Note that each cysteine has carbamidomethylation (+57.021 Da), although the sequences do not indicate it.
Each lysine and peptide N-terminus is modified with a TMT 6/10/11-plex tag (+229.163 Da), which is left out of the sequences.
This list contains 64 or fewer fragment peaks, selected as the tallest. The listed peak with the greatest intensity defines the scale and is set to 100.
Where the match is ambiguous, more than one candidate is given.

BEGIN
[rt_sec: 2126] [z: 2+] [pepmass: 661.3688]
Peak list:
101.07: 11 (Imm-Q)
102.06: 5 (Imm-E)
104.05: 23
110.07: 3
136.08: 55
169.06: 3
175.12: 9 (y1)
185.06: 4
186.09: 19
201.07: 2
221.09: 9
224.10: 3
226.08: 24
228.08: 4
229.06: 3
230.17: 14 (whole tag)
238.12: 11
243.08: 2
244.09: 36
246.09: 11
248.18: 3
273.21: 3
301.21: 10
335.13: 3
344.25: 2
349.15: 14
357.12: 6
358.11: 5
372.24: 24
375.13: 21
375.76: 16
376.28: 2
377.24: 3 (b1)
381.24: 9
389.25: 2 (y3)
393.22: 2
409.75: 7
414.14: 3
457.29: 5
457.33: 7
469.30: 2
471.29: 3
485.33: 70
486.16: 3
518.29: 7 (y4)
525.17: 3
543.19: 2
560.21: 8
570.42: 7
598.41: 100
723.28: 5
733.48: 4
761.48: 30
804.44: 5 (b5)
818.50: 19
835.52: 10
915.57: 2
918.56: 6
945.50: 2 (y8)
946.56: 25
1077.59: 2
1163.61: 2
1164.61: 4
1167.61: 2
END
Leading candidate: FALQDETLR [unlikely, 35%]
Observed mass: 1320.723 Da

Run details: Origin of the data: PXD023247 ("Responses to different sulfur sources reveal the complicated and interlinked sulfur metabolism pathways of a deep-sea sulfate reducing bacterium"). The sample under study is from Oceanidesulfovibrio marinus. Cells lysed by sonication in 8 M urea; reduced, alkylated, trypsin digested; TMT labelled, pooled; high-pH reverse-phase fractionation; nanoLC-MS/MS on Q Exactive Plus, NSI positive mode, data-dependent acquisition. Sample conditions: run type: fraction series; strain: CS1; material: cells. The digestion used trypsin. Tandem mass spectra were obtained on Q Exactive Plus by means of HCD fragmentation.